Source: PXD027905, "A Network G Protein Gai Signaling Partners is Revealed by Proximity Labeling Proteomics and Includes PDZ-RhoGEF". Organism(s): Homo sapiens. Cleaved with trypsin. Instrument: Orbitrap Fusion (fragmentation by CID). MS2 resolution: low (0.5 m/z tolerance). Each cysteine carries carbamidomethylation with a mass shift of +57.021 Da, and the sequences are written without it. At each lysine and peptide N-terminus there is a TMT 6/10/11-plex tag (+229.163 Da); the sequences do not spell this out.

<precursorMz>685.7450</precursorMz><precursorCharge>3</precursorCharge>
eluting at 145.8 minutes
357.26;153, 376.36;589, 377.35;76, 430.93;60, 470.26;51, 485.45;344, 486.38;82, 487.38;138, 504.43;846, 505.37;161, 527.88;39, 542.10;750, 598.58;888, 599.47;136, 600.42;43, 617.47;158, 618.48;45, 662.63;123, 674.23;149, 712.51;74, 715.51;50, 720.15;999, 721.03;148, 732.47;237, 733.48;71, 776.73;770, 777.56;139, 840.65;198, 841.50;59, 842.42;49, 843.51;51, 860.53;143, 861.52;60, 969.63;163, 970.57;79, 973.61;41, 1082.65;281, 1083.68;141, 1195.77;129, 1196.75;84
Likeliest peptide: IQQLQEILQDLQK
Certainty: 99%
Chemical formula: C86[13C]8H161N21[15N]2O27 | Error: -0.5 ppm | Intensity explained: 88% | Cleavages seen: 8 of 12 | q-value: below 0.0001 | Species: Homo sapiens | Residues whose order the peaks leave open: I1-L4, Q5-E6
Marked peaks:
| m/z | ion |
|---|---|
| 376.36 | y1 |
| 504.43 | y2 |
| 617.47 | y3 |
| 732.47 | y4 |
| 860.53 | y5 |
| 430.93 | y5++ |
| 973.61 | y6 |
| 712.51 | b4 |
| 969.63 | b6 |
| 485.45 | b6++ |
| 1082.65 | b7 |
| 542.10 | b7++ |
| 1195.77 | b8 |
| 598.58 | b8++ |
| 662.63 | b9++ |
| 720.15 | b10++ |
| 776.73 | b11++ |
| 715.51 | y4-NH3 |
| 843.51 | y5-NH3 |
| 487.38 | y6++ or y2-NH3 |
| 840.65 | b5 or b12++ |
| 377.35 | y1 isotope |
| 505.37 | y2 isotope |
| 618.48 | y3 isotope |
| 733.48 | y4 isotope |
| 861.52 | y5 isotope |
| 970.57 | b6 isotope |
| 1083.68 | b7 isotope |
| 1196.75 | b8 isotope |